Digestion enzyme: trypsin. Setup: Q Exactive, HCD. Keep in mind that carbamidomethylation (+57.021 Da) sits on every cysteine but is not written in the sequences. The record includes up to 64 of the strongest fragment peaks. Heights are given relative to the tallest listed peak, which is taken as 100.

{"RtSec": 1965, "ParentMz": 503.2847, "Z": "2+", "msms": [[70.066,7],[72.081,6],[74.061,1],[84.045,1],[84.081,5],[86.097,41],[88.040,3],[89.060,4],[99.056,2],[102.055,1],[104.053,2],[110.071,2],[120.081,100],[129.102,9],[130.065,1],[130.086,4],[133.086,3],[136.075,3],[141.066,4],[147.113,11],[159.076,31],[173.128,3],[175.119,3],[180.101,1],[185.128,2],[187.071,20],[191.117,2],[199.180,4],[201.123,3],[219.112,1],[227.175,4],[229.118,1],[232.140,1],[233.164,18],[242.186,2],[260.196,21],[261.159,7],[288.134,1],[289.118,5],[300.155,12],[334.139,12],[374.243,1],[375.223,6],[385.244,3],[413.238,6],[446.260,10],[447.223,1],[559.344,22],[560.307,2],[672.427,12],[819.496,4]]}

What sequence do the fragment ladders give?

Converting the precursor at m/z 503.2847 (2+) to neutral mass gives 1004.555 Da.

The y ladder begins at 19.018 (water plus a proton) and is read from the C-terminus:
y1 147.113: +128.095 = K
y2 260.196: +113.083 = L/I
y3 375.223: +115.027 = D
y4 446.260: +71.037 = A
y5 559.344: +113.084 = L/I
y6 672.427: +113.083 = L/I
y7 819.496: +147.069 = F
Subtract the last y ion from the whole peptide (MH+): 186.07 = a gap that may be W, or A + D, or E + G (this step gives no order)

Reading the b ions from the N-terminus, with a proton (1.007) as the start:
b 187.071: +186.064 = a gap that may be W, or A + D, or E + G (this step gives no order)
b 334.139: +147.068 = F
b 447.223: +113.084 = L/I
b 560.307: +113.084 = L/I

Reading, N- to C-terminus: [186.064 Da]FLLADLK (unresolved stretches are given as masses). Mass does not tell L from I, so L stands for either.

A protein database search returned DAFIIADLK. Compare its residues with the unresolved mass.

DA accounts for the 186.064 gap (calc. 186.064).
The whole peptide comes to 1004.554 Da, against 1004.555 measured.

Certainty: 0.99
What each peak is:
* 120.081 = F immonium
* 86.097 = L/I immonium
* 159.076 = a2
* 559.344 = y5
* 260.196 = y2
* 187.071 = b2
* 233.164 = internal FI-28
* 300.155 = internal IAD
* 672.427 = y6
* 334.139 = b3
* 147.113 = y1
* 446.260 = y4
* 129.102 = y1-18
* 261.159 = internal FI
* 375.223 = y3
* 413.238 = internal IIAD
* 84.081 = K-17 immonium
* 130.086 = y1-17
* 199.180 = internal II-28
* 819.496 = y7
* 227.175 = internal II
* 88.040 = a1
* 201.123 = internal DL-28
* 242.186 = y2-18
* 191.117 = internal AF-28
* 185.128 = internal IA
* 560.307 = b5
* 447.223 = b4
* 229.118 = internal DL
* 374.243 = internal FII
* 219.112 = internal AF